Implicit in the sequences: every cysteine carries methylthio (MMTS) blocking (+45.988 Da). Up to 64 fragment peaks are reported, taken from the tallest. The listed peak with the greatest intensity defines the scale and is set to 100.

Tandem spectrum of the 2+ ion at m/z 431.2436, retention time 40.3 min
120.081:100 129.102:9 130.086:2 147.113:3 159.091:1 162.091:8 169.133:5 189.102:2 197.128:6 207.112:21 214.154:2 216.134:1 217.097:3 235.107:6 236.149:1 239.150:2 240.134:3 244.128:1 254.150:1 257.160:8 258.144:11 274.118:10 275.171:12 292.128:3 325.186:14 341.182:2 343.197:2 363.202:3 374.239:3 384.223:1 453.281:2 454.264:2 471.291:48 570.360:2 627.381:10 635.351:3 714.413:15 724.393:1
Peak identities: y(1)+ at 147.113, y(2)+ at 275.171, y(3)+ at 374.239, y(4)+ at 471.291, y(4)++ at 236.149, y(5)+ at 570.360, y(6)+ at 627.381, y(7)+ at 714.413, b(2)+ at 235.107, b(3)+ at 292.128, y(1)-H2O+ at 129.102, y(1)-NH3+ at 130.086, y(2)-H2O+ at 257.160, y(2)-NH3+ at 258.144, y(4)-H2O+ at 453.281, y(4)-NH3+ at 454.264, b(2)-H2O+ at 217.097, b(3)-H2O+ at 274.118, a(2)+ at 207.112, int. VP-CO at 169.133, int. VP at 197.128, int. SGV at 244.128, int. GVP at 254.150, int. PVQ at 325.186, int. SGVP at 341.182, immonium F at 120.081
Call: FSGVPVQK (99%)
Modified residues: none | Chemical formula: C40H64N10O11 | Calculated monoisotopic mass: 860.4756 Da | Mass error: -3.4 ppm | Explained intensity: 91% | Cleavages seen: 7 of 7 | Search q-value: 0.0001 | Source protein: C2 domain-containing protein (AXG93_4332s1260, A0A176W2E8) | Measured neutral mass: 860.473 Da

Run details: The sample was obtained from Marchantia polymorpha. Enzyme: trypsin. Measured on Orbitrap Exploris 480 (HCD).